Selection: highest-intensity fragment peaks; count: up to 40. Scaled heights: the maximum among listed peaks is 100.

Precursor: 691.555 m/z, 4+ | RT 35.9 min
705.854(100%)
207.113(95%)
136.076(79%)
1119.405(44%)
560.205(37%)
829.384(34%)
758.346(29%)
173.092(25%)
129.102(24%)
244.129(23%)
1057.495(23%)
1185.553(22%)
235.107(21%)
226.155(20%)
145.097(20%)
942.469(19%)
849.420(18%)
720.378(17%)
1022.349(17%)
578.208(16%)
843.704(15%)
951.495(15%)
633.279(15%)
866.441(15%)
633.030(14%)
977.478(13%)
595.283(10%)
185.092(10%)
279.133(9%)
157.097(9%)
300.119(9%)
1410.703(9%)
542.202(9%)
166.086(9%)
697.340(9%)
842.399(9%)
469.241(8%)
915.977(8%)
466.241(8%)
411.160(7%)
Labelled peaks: 466.24 y3 +RQY | 595.28 y4 +E | 758.35 y5 +Y | 829.38 y6 +A | 942.47 y7 +L | 1057.50 y8 +D | 1185.55 y9 +Q | 1410.70 y11 +PK | 705.85 y11²⁺ | 842.40 y14²⁺ +TGD | 843.70 y21³⁺ | 633.03 y21⁴⁺ | 235.11 b2 +AY | 697.34 y11-NH3²⁺ | 207.11 a2 | 157.10 internal PS-CO | 185.09 internal PS | 226.16 internal PK | 300.12 internal PSD | 411.16 internal HTGD | 469.24 internal DPKQ | 578.21 internal PSDYD | 136.08 Y immonium | 633.28 y21⁴⁺ 13C
Best match: AYPSDYDMHTGDPKQDLAYERQY (strong)
Modified residues: none
Formula: C121H171N31O42S
From protein: Eukaryotic translation initiation factor 3 subunit L (EIF3L, Q9Y262)
Protein's organism: Homo sapiens
Observed mass: 2762.191 Da
Order not fixed by the main ion series: A1-Y2, P3-H9, T10-D12, P13-K14, R21-Y23
Further peaks fit a co-eluting peptide: TAAVEAKQVAQQEAQRAQF/3 at m/z 692.03, with 166.09 y1 | 173.09 b2 | 244.13 b3 | 720.38 y6 | 849.42 y7 | 977.48 y8

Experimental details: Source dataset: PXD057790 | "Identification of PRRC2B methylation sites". Sampled organism(s): Homo sapiens. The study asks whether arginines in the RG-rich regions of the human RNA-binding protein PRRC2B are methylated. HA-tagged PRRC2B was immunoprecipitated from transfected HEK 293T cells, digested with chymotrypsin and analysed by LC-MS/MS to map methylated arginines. The sample: strain: HEK 293T; extract: chymotrypsin digest. Proteins were cut into peptides with chymotrypsin. Acquired on Q Exactive with HCD.